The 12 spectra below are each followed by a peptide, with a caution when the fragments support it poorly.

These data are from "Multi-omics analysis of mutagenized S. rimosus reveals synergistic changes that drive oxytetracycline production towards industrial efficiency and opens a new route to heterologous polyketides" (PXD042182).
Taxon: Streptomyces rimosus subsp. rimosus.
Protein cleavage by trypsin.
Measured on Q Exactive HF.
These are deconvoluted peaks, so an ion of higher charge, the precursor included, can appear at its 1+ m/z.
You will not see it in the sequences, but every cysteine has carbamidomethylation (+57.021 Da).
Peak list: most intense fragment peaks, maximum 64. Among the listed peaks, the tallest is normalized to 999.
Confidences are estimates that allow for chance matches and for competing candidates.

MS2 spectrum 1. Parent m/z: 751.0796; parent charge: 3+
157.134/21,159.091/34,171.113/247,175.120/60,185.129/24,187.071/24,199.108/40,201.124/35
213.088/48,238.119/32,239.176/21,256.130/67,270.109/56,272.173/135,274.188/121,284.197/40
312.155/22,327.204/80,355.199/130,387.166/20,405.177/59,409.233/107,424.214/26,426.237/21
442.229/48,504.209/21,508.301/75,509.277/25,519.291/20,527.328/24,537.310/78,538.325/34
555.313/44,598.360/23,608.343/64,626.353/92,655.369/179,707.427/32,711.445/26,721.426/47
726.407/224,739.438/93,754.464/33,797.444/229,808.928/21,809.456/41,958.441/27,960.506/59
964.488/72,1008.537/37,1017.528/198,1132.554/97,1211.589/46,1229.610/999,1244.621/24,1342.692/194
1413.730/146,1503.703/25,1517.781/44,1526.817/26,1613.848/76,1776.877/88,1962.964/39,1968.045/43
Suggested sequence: AVLPTGVSIALPDGYAAFVHPR
Posterior probability: 99%
Calculated mass: 2250.2161 Da | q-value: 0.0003 | Protein: Deoxyuridine 5'-triphosphate nucleotidohydrolase (dut, A0ABY3YXG4)
Labelled peaks:
157.134	int IA-CO
171.113	b2
175.120	y1
185.129	int IA
199.108	int PT
201.124	int SI
213.088	int PD
238.119	int PTG-H2O
256.130	int PTG
270.109	int PDG
272.173	y2
284.197	b3
355.199	int PTGV
409.233	y3
442.229	int PTGVS
504.209	int PDGYA
508.301	y4
555.313	int PTGVSI
655.369	y5
726.407	y6
797.444	y7
960.506	y8
1017.528	y9
1132.554	y10
1211.589	y11-H2O
1229.610	y11
1342.692	y12
1413.730	y13
1526.817	y14
1613.848	y15
1968.045	y19

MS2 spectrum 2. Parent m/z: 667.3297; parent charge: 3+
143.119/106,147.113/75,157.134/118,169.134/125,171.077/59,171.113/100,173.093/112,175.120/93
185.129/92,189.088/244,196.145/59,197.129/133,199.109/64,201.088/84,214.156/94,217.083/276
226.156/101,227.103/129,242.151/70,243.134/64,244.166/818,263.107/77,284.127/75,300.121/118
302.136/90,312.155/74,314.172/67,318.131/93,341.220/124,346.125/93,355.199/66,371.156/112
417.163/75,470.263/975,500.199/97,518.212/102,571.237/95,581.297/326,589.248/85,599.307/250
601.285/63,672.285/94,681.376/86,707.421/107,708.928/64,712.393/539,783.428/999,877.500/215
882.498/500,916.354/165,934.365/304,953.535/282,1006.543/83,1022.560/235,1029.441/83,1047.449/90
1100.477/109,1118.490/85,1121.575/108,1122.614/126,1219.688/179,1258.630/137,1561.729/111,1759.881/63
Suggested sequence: SETAEATEDLAVAIEPEPK
Posterior probability: 99%
Calculated mass: 1998.9633 Da | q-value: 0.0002 | Protein: Heparin-binding hemagglutinin (SRIMR7_16765, A0ABY3Z1H7)
Labelled peaks:
143.119	int AV-CO
147.113	y1
157.134	int LA-CO
171.113	int AV
173.093	int TA
185.129	int LA
189.088	a2
199.109	int EP-CO
201.088	int AE
217.083	b2
226.156	y2-H2O
227.103	int EP
242.151	int AVA
243.134	int IE
244.166	y2
284.127	int ETA-H2O
300.121	b3-H2O
302.136	int ETA
314.172	int AIE
318.131	b3
346.125	int TED
355.199	y3-H2O
371.156	b4-H2O
417.163	int ATED
470.263	y4
500.199	b5-H2O
518.212	b5
571.237	b6-H2O
581.297	y5-H2O
589.248	b6
599.307	y5
672.285	b7-H2O
712.393	y6
783.428	y7
882.498	y8
916.354	b9-H2O
934.365	b9
953.535	y9
1029.441	b10-H2O
1047.449	b10
1100.477	b11-H2O
1118.490	b11

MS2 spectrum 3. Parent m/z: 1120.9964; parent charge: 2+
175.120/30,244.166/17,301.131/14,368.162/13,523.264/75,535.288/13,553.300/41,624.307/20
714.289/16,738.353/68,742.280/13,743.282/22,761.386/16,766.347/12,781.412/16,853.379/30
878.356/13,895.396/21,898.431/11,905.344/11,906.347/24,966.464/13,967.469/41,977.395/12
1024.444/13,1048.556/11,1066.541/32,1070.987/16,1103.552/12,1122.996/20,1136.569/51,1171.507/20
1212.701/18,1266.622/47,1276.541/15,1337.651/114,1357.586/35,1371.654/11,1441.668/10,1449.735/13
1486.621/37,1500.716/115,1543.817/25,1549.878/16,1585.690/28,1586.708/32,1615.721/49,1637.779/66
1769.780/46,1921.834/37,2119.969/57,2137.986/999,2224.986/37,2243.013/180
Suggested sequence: MENETHYAEAVIDNGSFGTR
Posterior probability: 90%
Calculated mass: 2239.9804 Da | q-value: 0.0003 | Protein: Polyribonucleotide nucleotidyltransferase (pnp, A0ABY3YWZ8)
Labelled peaks:
175.120	y1
624.307	y6
714.289	a6
738.353	y7
742.280	b6
853.379	y8
905.344	b7
966.464	y9
1136.569	y11
1486.621	b13-NH3

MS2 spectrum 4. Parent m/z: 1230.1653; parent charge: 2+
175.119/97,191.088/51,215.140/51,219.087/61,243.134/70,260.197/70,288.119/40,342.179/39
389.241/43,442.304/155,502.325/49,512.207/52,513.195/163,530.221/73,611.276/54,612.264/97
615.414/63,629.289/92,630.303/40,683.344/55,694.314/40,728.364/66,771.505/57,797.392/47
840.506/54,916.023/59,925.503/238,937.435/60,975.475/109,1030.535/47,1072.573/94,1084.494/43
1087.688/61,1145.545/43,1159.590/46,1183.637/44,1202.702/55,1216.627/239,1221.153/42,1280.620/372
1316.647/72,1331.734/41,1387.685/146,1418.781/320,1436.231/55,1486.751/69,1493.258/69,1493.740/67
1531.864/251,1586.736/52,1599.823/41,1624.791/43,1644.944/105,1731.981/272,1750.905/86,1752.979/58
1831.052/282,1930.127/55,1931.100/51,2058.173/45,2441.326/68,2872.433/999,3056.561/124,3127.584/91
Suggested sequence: SAENGAVVSLISEDKTSGVLLELK
Posterior probability: 99%
Calculated mass: 2458.3166 Da | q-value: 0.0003 | Protein: Elongation factor Ts (tsf, A0ABY3YYW5)
Labelled peaks:
260.197	y2
288.119	b3
342.179	int NGAV
389.241	y3
502.325	y4
512.207	b6-H2O
513.195	b6-NH3
530.221	b6
611.276	b7-H2O
612.264	b7-NH3
615.414	y5
629.289	b7
728.364	b8
771.505	y7
797.392	b9-H2O
916.023	y17 2+
1087.688	y10
1202.702	y11
1221.153	precursor-H2O 2+
1331.734	y12
1418.781	y13
1531.864	y14
1644.944	y15
1731.981	y16
1831.052	y17
1930.127	y18
2058.173	y20

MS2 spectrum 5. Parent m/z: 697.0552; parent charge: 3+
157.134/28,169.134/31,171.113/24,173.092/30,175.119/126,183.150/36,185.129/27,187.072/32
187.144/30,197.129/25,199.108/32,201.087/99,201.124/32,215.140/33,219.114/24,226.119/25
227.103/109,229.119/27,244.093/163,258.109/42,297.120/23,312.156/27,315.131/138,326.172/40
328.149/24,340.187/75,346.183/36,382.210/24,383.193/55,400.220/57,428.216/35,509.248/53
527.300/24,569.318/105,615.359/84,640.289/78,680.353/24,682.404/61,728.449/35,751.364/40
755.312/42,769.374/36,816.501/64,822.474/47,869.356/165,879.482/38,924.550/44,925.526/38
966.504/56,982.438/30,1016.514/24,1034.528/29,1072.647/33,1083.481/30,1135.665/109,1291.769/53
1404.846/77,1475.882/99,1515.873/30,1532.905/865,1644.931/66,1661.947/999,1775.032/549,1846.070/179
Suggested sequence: GGEALEGALRPLGSVLGSIHR
Posterior probability: 99%
Calculated mass: 2088.1440 Da | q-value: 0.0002 | Protein: Trypsin-co-occurring domain-containing protein (SRIMR7_11840, A0ABY3YZ10)
Labelled peaks:
157.134	int AL-CO
171.113	int LG
173.092	int EA-CO
175.119	y1
185.129	int AL
187.072	int GE
201.087	int EA
201.124	int SI
244.093	b3
258.109	int GEA
297.120	b4-H2O
315.131	b4
400.220	a5
428.216	b5
569.318	y5
682.404	y6
822.474	y16-H2O 2+
925.526	y9
1034.528	b11-NH3
1135.665	y11
1291.769	y12
1404.846	y13
1475.882	y14
1515.873	y15-NH3
1532.905	y15
1644.931	y16-NH3
1661.947	y16
1775.032	y17
1846.070	y18

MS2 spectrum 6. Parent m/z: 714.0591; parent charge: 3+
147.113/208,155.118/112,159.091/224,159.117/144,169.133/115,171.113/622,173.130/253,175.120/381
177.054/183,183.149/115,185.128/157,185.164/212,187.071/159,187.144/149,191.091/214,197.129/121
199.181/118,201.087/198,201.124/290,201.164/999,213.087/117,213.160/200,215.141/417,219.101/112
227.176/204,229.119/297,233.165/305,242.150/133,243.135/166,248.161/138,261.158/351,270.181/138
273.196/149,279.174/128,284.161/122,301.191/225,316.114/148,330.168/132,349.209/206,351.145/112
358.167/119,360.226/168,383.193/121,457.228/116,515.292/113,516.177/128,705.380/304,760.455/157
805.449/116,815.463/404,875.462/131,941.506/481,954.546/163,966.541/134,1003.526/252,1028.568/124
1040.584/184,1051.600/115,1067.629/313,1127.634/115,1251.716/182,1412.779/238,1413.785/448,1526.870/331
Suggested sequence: ELDVLVVGGGVVGAGTALDAATR
Posterior probability: 60%
Lower-ranked matches: LFAESDLISLHVPLLESTR (10%)
More than one peptide fits the precursor and some of the fragments.
Labelled peaks, assuming the first:
175.120	y1
215.141	a2
243.135	b2
330.168	a3
358.167	b3
457.228	b4
875.462	y9
1003.526	y11

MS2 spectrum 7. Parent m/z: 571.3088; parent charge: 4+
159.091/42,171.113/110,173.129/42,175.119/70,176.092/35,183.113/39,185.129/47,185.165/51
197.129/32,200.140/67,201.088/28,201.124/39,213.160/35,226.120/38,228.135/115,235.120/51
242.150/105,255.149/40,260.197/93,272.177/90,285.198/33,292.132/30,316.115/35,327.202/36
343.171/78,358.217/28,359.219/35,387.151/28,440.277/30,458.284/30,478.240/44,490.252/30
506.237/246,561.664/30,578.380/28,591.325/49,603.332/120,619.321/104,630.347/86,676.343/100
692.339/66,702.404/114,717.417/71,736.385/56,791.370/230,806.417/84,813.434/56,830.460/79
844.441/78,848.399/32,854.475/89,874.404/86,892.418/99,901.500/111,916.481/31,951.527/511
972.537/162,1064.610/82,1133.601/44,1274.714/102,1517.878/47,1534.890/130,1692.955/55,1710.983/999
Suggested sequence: RGEYLGDTVQVIPHITNEIK
Posterior probability: 99%
Calculated mass: 2281.2066 Da | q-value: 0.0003 | Protein: CTP synthase (pyrG, A0ABY3ZAP3)
Labelled peaks:
260.197	y2
327.202	int VQV
343.171	b3
478.240	a4
506.237	b4
591.325	a5
619.321	b5
676.343	b6
692.339	int PHITNE
717.417	y6
791.370	b7
854.475	y7
874.404	b8-H2O
892.418	b8
951.527	y8
1064.610	y9
1274.714	y11-NH3

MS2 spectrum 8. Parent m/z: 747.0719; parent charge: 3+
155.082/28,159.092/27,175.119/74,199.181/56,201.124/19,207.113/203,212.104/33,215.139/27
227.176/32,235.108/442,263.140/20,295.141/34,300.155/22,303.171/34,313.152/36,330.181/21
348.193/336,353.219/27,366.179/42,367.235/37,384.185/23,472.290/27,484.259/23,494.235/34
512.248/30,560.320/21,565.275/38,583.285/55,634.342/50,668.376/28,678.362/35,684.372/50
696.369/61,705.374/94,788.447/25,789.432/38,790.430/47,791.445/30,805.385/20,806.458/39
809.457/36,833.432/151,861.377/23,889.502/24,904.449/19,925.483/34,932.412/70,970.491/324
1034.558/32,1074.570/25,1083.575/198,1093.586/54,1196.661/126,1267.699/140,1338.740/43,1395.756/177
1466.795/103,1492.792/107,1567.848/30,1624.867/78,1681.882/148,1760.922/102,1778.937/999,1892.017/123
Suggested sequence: SFILPGGTAGAALLHQACTVVR
Posterior probability: 99%
Calculated mass: 2238.1943 Da | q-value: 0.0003 | Protein: Corrinoid adenosyltransferase (SRIMR7_12525, A0ABY3YYA3)
Labelled peaks:
155.082	int PG
175.119	y1
199.181	int IL-CO
201.124	int TV
207.113	a2
212.104	int PGG
227.176	int IL
235.108	b2
313.152	int PGGT
330.181	b3-H2O
348.193	b3
634.342	y5
705.374	y6
833.432	y7
970.491	y8
1083.575	y9
1196.661	y10
1267.699	y11
1338.740	y12
1395.756	y13
1466.795	y14
1567.848	y15
1624.867	y16
1681.882	y17
1760.922	y18-H2O
1778.937	y18
1892.017	y19

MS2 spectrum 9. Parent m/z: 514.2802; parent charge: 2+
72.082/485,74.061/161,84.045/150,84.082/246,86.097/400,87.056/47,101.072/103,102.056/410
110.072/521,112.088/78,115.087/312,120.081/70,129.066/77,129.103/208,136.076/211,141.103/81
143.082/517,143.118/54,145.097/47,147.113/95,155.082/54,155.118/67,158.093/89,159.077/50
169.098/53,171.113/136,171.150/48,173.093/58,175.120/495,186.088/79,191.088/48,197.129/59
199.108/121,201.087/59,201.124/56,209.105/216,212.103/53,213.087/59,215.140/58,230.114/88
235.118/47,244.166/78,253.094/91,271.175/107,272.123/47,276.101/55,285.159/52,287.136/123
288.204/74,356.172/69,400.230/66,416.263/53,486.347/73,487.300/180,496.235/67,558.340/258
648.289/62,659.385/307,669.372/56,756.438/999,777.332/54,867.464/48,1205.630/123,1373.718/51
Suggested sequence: AAEPTAAQLR
Posterior probability: 99%
Calculated mass: 1026.5458 Da | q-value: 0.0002 | Protein: 1-pyrroline-5-carboxylate dehydrogenase (rocA2, A0ABY3Z2W0)
Labelled peaks:
74.061	imm T
84.045	imm E-H2O
86.097	imm L/I
101.072	imm Q
102.056	imm E
112.088	imm R-NH3
115.087	a2
143.082	b2
145.097	int TA-CO
155.082	int TA-H2O
158.093	y1-NH3
171.113	int PT-CO
173.093	int TA
175.120	y1
199.108	int PT
201.087	int AE
271.175	y2-NH3
272.123	b3
288.204	y2
416.263	y3
487.300	y4
558.340	y5
659.385	y6
756.438	y7
867.464	y8-H2O

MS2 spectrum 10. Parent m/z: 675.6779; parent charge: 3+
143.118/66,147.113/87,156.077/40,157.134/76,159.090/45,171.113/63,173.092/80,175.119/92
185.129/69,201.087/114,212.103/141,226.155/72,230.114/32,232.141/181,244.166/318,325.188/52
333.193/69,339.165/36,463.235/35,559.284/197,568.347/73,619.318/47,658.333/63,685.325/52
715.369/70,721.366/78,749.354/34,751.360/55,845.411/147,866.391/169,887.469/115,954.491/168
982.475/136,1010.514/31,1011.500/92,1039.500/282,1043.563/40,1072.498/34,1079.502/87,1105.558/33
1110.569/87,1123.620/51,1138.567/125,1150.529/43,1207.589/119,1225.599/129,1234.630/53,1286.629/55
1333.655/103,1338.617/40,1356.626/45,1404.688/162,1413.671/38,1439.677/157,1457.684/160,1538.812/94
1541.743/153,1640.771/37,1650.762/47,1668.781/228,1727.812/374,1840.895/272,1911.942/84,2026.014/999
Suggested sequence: LGYERPEHGVSMTPNIPK
Posterior probability: 99%
Calculated mass: 2024.0149 Da | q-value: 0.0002 | Protein: Choline oxidase (codA, A0ABY3YZV9)
Labelled peaks:
143.118	a2
147.113	y1
171.113	b2
226.155	y2-H2O
244.166	y2
325.188	int PNI
568.347	y5
619.318	b5
845.411	b7
887.469	y8
982.475	b8
1011.500	a9
1039.500	b9
1043.563	y10
1110.569	a10
1138.567	b10
1207.589	b11-H2O
1225.599	b11
1338.617	b12-H2O
1439.677	b13-H2O
1457.684	b13
1650.762	b15-H2O
1668.781	b15
1911.942	y17

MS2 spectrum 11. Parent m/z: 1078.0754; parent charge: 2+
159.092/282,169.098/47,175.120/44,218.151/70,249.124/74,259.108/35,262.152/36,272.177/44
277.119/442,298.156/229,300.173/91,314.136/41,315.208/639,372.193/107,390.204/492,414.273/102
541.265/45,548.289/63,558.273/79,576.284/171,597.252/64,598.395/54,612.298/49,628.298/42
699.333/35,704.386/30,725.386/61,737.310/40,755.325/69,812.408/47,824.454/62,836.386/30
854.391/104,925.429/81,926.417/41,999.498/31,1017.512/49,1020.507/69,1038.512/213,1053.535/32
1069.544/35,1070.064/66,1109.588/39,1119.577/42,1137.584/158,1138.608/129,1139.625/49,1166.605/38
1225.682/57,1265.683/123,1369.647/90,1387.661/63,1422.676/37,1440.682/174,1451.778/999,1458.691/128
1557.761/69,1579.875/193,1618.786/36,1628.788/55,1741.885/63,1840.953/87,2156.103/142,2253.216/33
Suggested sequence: EFLWKPESPDASAVALVPAK
Posterior probability: 99%
Calculated mass: 2154.1361 Da | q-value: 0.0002 | Protein: Beta sliding clamp (dnaN, A0ABY3Z4D5)
Labelled peaks:
159.092	imm W
169.098	int PA
218.151	y2
249.124	a2
259.108	b2-H2O
272.177	int LW-CO
277.119	b2
300.173	int LW
314.136	int PES
372.193	b3-H2O
390.204	b3
414.273	y4
541.265	int PDASAV
548.289	a4
558.273	b4-H2O
576.284	b4
597.252	int PESPDA
598.395	y6
704.386	b5
999.498	b8-H2O
1017.512	b8
1225.682	y13
1369.647	b12-H2O
1387.661	b12
1440.682	b13-H2O
1451.778	y15
1458.691	b13
1557.761	b14
1579.875	y16
1628.788	b15
1741.885	b16
1840.953	b17

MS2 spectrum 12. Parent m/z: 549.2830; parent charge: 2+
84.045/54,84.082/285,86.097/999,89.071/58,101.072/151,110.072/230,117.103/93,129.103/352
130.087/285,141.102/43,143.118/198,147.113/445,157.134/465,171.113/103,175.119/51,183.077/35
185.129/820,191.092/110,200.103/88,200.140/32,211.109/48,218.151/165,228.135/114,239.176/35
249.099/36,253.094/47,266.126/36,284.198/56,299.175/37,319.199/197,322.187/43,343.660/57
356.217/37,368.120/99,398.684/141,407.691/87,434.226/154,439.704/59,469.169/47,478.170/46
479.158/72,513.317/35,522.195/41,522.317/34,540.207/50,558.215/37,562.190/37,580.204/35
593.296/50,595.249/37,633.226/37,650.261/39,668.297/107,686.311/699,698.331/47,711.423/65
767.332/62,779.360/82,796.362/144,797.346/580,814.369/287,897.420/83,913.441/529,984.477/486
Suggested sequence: IAVQHDDTAK
Posterior probability: 99%
Calculated mass: 1096.5513 Da | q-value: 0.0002 | Protein: Ferrous iron efflux protein F (SRIMR7_25110, A0ABY3Z586)
Labelled peaks:
84.045	imm Q-NH3
84.082	imm K-NH3
86.097	imm L/I
101.072	imm Q
110.072	imm H
129.103	y1-H2O
130.087	y1-NH3
143.118	int AV-CO
147.113	y1
157.134	a2
171.113	int AV
185.129	b2
200.140	y2-H2O
218.151	y2
228.135	int VQ
253.094	int HD
266.126	y5-H2O 2+
284.198	b3
319.199	y3
343.660	y6 2+
368.120	int HDD
398.684	y7-H2O 2+
407.691	y7 2+
434.226	y4
469.169	int HDDT
668.297	y6-H2O
686.311	y6
796.362	y7-H2O
797.346	y7-NH3
814.369	y7
913.441	y8
984.477	y9